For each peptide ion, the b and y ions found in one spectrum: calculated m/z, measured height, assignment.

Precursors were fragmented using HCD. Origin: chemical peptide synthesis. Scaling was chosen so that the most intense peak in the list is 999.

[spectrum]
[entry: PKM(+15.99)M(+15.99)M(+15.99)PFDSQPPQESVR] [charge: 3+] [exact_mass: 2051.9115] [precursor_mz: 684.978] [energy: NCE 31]
      M/Z     Abund     label
-----------------------------
  175.119        40        y1
  226.155        30        b2
  358.190       150      y6^2
  361.219        40        y3
  406.717       799      y7^2
  456.195        40      b7^2
  490.262        30        y4
  513.708       160      b8^2
  557.224        70      b9^2
  618.321        50        y5
  621.254       100     b10^2
  667.261        60        b5
  715.373       350        y6
  812.426       999        y7
  940.485        20        y8
 1026.409        20        b8
 1027.517        50        y9
 1142.544        40       y10
 1241.500        50       b10

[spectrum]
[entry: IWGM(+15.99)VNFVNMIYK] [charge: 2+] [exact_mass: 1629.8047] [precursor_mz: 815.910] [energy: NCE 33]
      M/Z     Abund     label
-----------------------------
  147.113       470        y1
  300.171       959        b2
  310.176       999        y2
  357.192       809        b3
  423.260       210        y3
  504.228       340        b4
  554.301       200        y4
  668.344       589        y5
  759.368       170     y12^2
  767.412       390        y6
  914.480       460        y7
 1028.523       769        y8
 1127.592       500        y9
 1274.627       110       y10
 1331.649       749       y11

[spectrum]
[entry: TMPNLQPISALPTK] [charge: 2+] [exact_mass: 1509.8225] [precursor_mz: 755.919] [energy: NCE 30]
      M/Z     Abund     label
-----------------------------
  147.113        60        y1
  233.095        80        b2
  248.160        40        y2
  345.213       420        y3
  458.297        60        y4
  529.334        40        y5
  557.275        30        b5
  616.366       110        y6
  639.874       739     y12^2
  685.334        20        b6
  705.395        20     y13^2
  729.451        30        y7
  826.503       999        y8
  954.562       170        y9
 1067.646       170       y10
 1181.689        60       y11
 1278.742       200       y12

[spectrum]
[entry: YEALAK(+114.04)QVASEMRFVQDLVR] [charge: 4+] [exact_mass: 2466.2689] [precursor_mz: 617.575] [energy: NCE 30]
      M/Z     Abund     label
-----------------------------
  175.119        50        y1
  293.113       350        b2
  364.150       200        b3
  387.271       100        y3
  459.738        30      b7^2
  477.234        40        b4
  502.298        20        y4
  548.271        40        b5
  582.321       120      y9^2
  630.357        30        y5
  640.676       130     y15^3
  646.843        80     y10^2
  664.355       200     y16^3
  690.359       490     y11^2
  702.049       120     y17^3
  725.728       300     y18^3
  725.877       999     y12^2
  768.742        40     y19^3
  775.411       500     y13^2
  790.409        60        b6
  839.441       420     y14^2
  918.468        50        b7
  919.467        20     b15^2
  960.510       110     y15^2
  996.028       140     y16^2

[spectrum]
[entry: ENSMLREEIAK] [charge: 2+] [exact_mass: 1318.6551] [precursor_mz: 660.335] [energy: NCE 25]
      M/Z     Abund     label
-----------------------------
  147.113       999        y1
  218.150       599        y2
  244.093        80        b2
  331.125        40        b3
  331.234       240        y3
  460.277        90        y4
  462.165        20        b4
  495.221       100      b8^2
  538.792       829      y9^2
  551.763       100      b9^2
  587.282        50     b10^2
  589.319        40        y5
  595.814       420     y10^2
  731.350        50        b6
  745.420        70        y6
  858.504        70        y7
  860.393        90        b7
  989.436       400        b8
  989.545        40        y8
 1076.577       320        y9
 1102.520       519        b9
 1173.557       749       b10

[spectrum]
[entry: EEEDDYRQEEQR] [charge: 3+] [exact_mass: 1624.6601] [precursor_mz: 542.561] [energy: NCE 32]
      M/Z     Abund     label
-----------------------------
  175.119       160        y1
  303.178       280        y2
  432.220       290        y3
  561.263       999        y4
  562.260       260      y8^2
  689.321       549        y5
  937.353       290        b7
 1065.412        70        b8

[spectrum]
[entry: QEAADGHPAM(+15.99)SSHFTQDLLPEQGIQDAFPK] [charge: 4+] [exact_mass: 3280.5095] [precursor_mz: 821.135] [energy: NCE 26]
      M/Z     Abund     label
-----------------------------
  147.113        10        y1
  244.166       200        y2
  258.108        30        b2
  391.234        60        y3
  462.271        50        y4
  502.264        20      y9^2
  515.210        10        b5
  577.298        50        y5
  609.585       180     b17^3
  615.312       999     y11^2
  647.279        90     b18^3
  671.854        70     y12^2
  705.357       120        y6
  709.290        50        b7
  792.331        10     b15^2
  818.441        50        y7
  822.033        20     b23^3
  856.360        20     b16^2
  875.462       230        y8
  913.874       250     b17^2
  964.435        10     b27^3
  970.416       490     b18^2
 1003.521       110        y9
 1013.458        60     b28^3
 1026.958       639     b19^2
 1132.563        60       y10
 1229.616       619       y11
 1232.545        40     b23^2
 1342.700        10       y12

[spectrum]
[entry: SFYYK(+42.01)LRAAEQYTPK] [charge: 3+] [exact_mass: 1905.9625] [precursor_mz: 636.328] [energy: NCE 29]
      M/Z     Abund     label
-----------------------------
  147.113        30        y1
  235.108       230        b2
  244.166       290        y2
  345.213        30        y3
  398.171        40        b3
  532.280        20      y9^2
  588.822        90     y10^2
  673.875       210     y11^2
  755.407       549     y12^2
  765.378        20        y6
  836.938       999     y13^2
  907.452        30        y8
  910.473        20     y14^2

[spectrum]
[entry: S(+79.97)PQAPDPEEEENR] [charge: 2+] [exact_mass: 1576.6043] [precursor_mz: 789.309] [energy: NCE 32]
      M/Z     Abund     label
-----------------------------
  175.119        20        y1
  265.058        40        b2
  289.162        60        y2
  393.117       350        b3
  418.204        30        y3
  451.696        50      y7^2
  464.154       100        b4
  547.247        50        y4
  557.736        60      y9^2
  593.255        80     y10^2
  676.290        60        y5
  705.810        30     y12^2
  805.332        20        y6
  902.385       999        y7
 1017.412        60        y8
 1114.465       919        y9
 1185.502       509       y10
 1313.560        20       y11

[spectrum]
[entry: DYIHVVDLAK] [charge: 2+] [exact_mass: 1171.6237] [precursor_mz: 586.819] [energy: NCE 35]
      M/Z     Abund     label
-----------------------------
  147.113       609        y1
  218.150       410        y2
  279.098       619        b2
  331.234       390        y3
  364.192        20      b6^2
  391.232       999      y7^2
  392.182        40        b3
  421.706        20      b7^2
  446.261       210        y4
  447.774       210      y8^2
  529.241       599        b4
  545.329       529        y5
  628.309       420        b5
  644.398       669        y6
  727.377       150        b6
  781.457       799        y7
  842.404       519        b7
  894.541       150        y8
  955.488       140        b8
 1026.526        40        b9

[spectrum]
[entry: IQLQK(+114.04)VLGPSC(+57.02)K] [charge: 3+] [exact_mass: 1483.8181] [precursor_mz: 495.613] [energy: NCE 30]
      M/Z     Abund     label
-----------------------------
  147.113        20        y1
  242.150       490        b2
  246.118       110      y4^2
  274.628        30      y5^2
  307.143       130        y2
  331.171        30      y6^2
  355.234       110        b3
  363.219        40      b5^2
  394.175        80        y3
  412.753        20      b6^2
  483.293        80        b4
  491.228       360        y4
  501.774        60      y8^2
  548.250       999        y5
  565.803        50      y9^2
  622.345       110     y10^2
  661.334       629        y6
  686.374        20     y11^2
  725.430        90        b5
  760.402       130        y7
  824.499       100        b6
 1002.540        60        y8

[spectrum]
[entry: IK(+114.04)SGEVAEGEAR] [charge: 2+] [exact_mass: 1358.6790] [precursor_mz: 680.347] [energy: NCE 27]
      M/Z     Abund     label
-----------------------------
  175.119        20        y1
  246.156        50        y2
  356.229       180        b2
  432.220        70        y4
  443.261        70        b3
  561.263        40        y5
  623.805       310     y11^2
  629.325        30        b5
  632.300       130        y6
  728.394        50        b6
  731.368       100        y7
  799.431        10        b7
  860.411        30        y8
  917.432       200        y9
  928.473        30        b8
 1004.464       999       y10
 1114.537        20       b10
 1246.602        20       y11

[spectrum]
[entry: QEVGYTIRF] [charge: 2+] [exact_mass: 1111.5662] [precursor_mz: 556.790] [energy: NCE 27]
      M/Z     Abund     label
-----------------------------
  166.086        50        y1
  258.108       260        b2
  322.187       110        y2
  350.195        30      y5^2
  357.177        80        b3
  414.198        20        b4
  428.240        70      y7^2
  435.271       110        y3
  474.251       120      b8^2
  536.319       609        y4
  699.382       250        y5
  756.404       999        y6
  855.472       639        y7
  984.515        70        y8